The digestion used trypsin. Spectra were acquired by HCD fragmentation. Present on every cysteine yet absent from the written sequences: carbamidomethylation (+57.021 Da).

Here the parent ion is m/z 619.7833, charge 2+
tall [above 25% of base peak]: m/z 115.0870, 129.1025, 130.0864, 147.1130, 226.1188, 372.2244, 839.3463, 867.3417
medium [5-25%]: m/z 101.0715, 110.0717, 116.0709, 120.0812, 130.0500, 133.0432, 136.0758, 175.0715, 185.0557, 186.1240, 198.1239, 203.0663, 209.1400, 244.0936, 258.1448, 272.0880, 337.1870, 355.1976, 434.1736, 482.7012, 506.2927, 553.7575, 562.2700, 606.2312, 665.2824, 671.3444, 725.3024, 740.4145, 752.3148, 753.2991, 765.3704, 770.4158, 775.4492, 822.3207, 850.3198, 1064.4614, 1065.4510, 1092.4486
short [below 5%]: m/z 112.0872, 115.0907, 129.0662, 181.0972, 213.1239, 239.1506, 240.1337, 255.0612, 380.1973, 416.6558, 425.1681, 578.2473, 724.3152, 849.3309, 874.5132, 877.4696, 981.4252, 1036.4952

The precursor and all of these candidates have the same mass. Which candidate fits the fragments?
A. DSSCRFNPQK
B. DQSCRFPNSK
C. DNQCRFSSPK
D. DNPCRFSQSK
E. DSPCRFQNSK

Option: A; peptide: DSSCRFNPQK.

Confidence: near certain
Annotation:
101.0715	imm(Q)
112.0872	imm(R-NH3)
120.0812	imm(F)
129.1025	y1-H2O
130.0864	y1-NH3
133.0432	imm(C(cam))
147.1130	y1
175.0715	a2
185.0557	b2-H2O
198.1239	internal-PQ-CO
203.0663	b2
226.1188	internal-PQ
258.1448	y2-NH3
272.0880	b3-H2O
355.1976	y3-NH3
372.2244	y3
425.1681	b7-H2O++
434.1736	b7++
482.7012	b8++
553.7575	y9-NH3++
562.2700	y9++
578.2473	internal-CRFN
606.2312	b5
725.3024	a6
753.2991	b6
839.3463	a7
849.3309	b7-H2O
850.3198	b7-NH3
867.3417	b7
1036.4952	y8
1064.4614	a9
1092.4486	b9